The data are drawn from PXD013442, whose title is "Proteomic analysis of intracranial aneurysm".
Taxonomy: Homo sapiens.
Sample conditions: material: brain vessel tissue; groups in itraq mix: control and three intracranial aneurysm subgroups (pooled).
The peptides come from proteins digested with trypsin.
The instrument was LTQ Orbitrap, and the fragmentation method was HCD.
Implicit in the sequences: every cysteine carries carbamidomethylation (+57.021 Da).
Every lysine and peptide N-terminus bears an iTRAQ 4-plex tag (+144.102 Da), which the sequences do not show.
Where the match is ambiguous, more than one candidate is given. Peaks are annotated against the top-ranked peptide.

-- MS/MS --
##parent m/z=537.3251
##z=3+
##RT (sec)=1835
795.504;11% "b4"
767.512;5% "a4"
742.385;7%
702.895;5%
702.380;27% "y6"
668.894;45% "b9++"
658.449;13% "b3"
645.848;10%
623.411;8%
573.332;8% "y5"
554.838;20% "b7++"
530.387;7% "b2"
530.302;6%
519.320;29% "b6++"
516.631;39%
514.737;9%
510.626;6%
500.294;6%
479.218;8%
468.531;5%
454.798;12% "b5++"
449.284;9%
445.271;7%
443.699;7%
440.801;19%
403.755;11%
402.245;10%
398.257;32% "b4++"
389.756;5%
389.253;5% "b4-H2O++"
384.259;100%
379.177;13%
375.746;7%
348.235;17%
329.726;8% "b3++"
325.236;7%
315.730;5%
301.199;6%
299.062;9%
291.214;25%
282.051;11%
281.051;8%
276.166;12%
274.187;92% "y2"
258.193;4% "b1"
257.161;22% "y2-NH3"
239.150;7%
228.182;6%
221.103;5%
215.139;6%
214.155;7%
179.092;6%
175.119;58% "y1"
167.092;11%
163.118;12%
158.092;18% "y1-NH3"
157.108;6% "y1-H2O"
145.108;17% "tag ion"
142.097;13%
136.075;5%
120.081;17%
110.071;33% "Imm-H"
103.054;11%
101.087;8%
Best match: LKQHIEAIDVR [99%]
Mods: only the fixed ones
Monoisotopic mass: 1608.9555 Da
Precursor mass error: -1.3 ppm
Matched intensity: 48%
Backbone bonds with an ion: 9 of 10
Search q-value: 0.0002
Source protein: Apolipoprotein B-100 (APOB, P04114)
Observed mass: 1608.953 Da